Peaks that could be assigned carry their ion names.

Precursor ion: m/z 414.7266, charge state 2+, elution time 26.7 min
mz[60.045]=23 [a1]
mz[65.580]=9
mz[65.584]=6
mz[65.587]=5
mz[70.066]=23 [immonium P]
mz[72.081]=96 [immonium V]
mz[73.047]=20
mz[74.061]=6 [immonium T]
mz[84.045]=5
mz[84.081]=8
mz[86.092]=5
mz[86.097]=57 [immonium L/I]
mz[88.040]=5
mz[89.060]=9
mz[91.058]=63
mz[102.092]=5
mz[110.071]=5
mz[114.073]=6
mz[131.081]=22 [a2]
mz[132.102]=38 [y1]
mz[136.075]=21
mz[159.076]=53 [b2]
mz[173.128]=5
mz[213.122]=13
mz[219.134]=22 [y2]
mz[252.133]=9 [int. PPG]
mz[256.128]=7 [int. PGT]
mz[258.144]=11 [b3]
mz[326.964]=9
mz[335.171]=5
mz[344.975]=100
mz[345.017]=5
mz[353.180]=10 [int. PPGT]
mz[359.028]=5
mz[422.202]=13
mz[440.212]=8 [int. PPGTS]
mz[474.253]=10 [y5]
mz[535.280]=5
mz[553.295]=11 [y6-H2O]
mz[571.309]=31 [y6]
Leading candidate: SAVPPGTSL (very strong, 99%)
Elemental formula: C36H61N9O13; Theoretical neutral mass: 827.4389 Da; Error: -0.3 ppm; Share of listed intensity explained: 57%; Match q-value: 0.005; Source protein: MICAL-like protein 2 (MICALL2, Q8IY33); Location: 424-432; Observed mass: 827.439 Da

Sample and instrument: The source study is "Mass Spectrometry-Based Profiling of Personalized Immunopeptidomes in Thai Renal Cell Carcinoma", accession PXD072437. Sample source (organism): Homo sapiens. Experimental condition: material: kidney tumour tissue; clinical group: renal cell carcinoma; extract: HLA class I immunopeptides (W6/32 immunoprecipitation); fraction: 11. Digestion enzyme: none used. MS used: Q Exactive HF.